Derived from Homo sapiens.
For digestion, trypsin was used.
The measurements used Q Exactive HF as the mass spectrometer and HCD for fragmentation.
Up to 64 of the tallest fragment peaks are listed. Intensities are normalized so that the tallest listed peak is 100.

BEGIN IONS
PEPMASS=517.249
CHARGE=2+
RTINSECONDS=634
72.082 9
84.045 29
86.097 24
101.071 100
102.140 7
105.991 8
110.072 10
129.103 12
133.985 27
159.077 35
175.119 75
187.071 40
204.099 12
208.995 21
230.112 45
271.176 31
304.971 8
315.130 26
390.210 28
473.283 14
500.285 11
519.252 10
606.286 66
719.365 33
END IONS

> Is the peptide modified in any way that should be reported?
None.

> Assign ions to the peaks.
y1 = 175.119 | y4 = 390.210 | y5 = 519.252 | y6 = 606.286 | y7 = 719.365 | b2 = 187.071 | b3 = 315.130 | a2 = 159.077 | imm. E-18 = 84.045 | imm. L/I = 86.097 | imm. Q = 101.071

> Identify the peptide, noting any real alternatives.
DAQISEGASR, probability 0.99